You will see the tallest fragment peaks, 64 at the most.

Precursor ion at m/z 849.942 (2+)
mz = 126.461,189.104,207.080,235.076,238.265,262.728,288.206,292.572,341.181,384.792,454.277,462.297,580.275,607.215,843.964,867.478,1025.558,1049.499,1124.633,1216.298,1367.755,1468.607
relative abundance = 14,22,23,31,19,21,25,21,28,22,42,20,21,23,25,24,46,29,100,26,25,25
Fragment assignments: 207.08 [a2], 235.08 [b2], 341.18 [internal PSGV], 454.28 [y4], 1025.56 [y9], 1124.63 [y10], 1367.76 [y13]
Candidates, best first: {"M(ox)SPSGVVEETLVHIGK": 0.90}
Theoretical neutral mass: 1697.8658 Da
Explained intensity: 47%
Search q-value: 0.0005
Species: Trichoplusia ni
Order not fixed by the main ion series: M1-S2, S4-V6, E8-V12, H13-K16

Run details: Species in the dataset: Spodoptera frugiperda and Trichoplusia ni. Conditions of this sample: strain: High Five; material: cells; extract: tryptic peptides, high pH reversed-phase prefractionated; method: MaxQuant Andromeda peak list, HCD FTMS. Digestion of the proteins employed trypsin. Processing: isotope clusters collapsed and converted to charge 1; other peaks left as measured.